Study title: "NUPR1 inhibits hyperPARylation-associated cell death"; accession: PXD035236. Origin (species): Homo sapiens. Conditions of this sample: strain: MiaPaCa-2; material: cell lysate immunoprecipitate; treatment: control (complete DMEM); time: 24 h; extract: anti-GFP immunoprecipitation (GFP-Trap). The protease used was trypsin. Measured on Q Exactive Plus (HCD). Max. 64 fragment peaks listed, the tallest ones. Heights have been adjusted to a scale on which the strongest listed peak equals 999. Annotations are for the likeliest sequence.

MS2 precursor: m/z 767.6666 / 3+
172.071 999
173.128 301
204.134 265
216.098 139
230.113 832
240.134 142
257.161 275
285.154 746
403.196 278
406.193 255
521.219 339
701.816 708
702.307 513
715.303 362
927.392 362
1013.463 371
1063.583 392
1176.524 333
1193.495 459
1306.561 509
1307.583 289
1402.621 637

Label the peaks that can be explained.
204.134: y2
406.193: y4
521.219: y5
715.303: y7
1013.463: y10
1176.524: y11
1402.621: y13
701.816: y13^2
927.392: y17^2
172.071: b2
285.154: b3
257.161: a3

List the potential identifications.
GNLYSFGC[Carbamidomethyl]PEYGQLGHN[Deamidated]SDGK 98%

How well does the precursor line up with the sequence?
A theoretical m/z of 767.6674 puts the error at -1.1 ppm.

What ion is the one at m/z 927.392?
The signal at m/z 927.392 corresponds to y17^2, namely the last 17 residues (SFGCPEYGQLGHNSDGK), charge 2+.

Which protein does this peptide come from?
Protein RCC2 (RCC2, Q9P258), residues 273 to 293.